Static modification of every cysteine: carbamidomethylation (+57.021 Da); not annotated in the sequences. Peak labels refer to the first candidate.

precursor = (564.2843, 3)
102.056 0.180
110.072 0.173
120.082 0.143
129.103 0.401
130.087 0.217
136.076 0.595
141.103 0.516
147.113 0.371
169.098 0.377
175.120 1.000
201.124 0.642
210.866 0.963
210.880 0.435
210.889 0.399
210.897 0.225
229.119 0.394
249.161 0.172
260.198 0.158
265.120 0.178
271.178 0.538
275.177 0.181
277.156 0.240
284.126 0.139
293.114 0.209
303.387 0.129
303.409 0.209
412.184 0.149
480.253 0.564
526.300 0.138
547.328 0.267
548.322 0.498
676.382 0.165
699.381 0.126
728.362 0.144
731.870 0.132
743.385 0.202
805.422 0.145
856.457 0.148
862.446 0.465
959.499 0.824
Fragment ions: 147.11 -> y1+ +K | 260.20 -> y2+ +L | 526.30 -> y4+ +HE | 728.36 -> y6+ +SD | 856.46 -> y7+ +K | 731.87 -> y12++ | 229.12 -> b2+ +VE | 129.10 -> y1-H2O+ | 130.09 -> y1-NH3+ | 201.12 -> a2+ | 102.06 -> immonium E | 110.07 -> immonium H | 136.08 -> immonium Y
Call: VEYENSLKSDHELK
Confidence in the match: 90%
Precursor error: +6.0 ppm; Intensity explained: 28%; Cleavages seen: 6 of 13; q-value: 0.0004; Taxon: Drosophila melanogaster; Residues the ladder does not order: V1-E2, Y3-L7, S9-D10, H11-E12

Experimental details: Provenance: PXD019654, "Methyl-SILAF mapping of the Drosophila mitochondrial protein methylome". The biological source of the sample is Drosophila melanogaster. Digestion protease: trypsin. MS2 fragmentation method: HCD.